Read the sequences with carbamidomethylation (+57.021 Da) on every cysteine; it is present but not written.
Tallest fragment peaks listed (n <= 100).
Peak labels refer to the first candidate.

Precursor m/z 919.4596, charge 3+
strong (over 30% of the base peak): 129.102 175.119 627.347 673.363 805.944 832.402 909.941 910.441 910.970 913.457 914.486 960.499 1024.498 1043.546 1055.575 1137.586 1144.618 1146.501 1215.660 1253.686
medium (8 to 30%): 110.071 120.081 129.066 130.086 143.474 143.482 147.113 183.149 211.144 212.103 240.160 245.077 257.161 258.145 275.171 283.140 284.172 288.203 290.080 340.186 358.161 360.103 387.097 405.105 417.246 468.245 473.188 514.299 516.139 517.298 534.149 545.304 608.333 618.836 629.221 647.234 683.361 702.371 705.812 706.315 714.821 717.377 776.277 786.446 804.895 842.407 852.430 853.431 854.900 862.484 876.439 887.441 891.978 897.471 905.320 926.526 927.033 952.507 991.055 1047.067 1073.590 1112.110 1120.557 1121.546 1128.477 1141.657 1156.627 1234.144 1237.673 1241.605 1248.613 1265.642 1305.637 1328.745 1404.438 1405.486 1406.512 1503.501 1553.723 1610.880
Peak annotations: y1 = 147.113 | y2 = 275.171 | y4 = 517.298 | y6 = 717.377 | y7 = 832.402 | y8 = 960.499 | y9 = 1073.590 | y10 = 1144.618 | y11 = 1215.660 | y11++ = 608.333 | y12 = 1328.745 | y15 = 1610.880 | y15++ = 805.944 | y16++ = 862.484 | y17++ = 926.526 | y18++ = 991.055 | y19++ = 1055.575 | y20++ = 1112.110 | y22++ = 1234.144 | b2 = 290.080 | b3 = 405.105 | b4 = 534.149 | b5 = 647.234 | b6 = 776.277 | b7 = 905.320 | b9 = 1146.501 | b12++ = 714.821 | b15++ = 842.407 | b22++ = 1241.605 | b23++ = 1305.637 | y1-H2O = 129.102 | y1-NH3 = 130.086 | y2-H2O = 257.161 | y2-NH3 = 258.145 | y19-NH3++ = 1047.067 | b3-H2O = 387.097 | b4-H2O = 516.139 | b5-H2O = 629.221 | b9-H2O = 1128.477 | b12-H2O++ = 705.812 | b12-NH3++ = 706.315 | precursor-H2O+++ = 913.457 | PNA internal = 283.140 | DEL internal = 358.161 | y17++ 13C = 927.033
Peptide call: ECDELEEKLPNAIAALKDAELEQK (prob. 0.99)
Mods: only the fixed ones; Formula: C117H194N30O44S; Backbone bonds with an ion: 18 of 23; Source protein: Mitotic chromosome and X-chromosome-associated protein mix-1 (mix-1, Q09591)

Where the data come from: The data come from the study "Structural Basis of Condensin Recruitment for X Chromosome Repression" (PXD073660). The sample comes from Caenorhabditis elegans. Recombinant proteins cross-linked with 0.5 mM BS3, cross-linked bands excised from SDS-PAGE, in-gel trypsin digest; Vanquish Neo with 50 cm µPAC Neo column, 60 min gradient; Orbitrap Ascend DDA, stepped HCD. Recorded for this sample: treatment: BS3 cross-linking; dose: 0.5 mM BS3; extract: in-gel trypsin digest of cross-linked bands. Peptides were generated by digestion with trypsin. Tandem mass spectra were obtained on Orbitrap Ascend.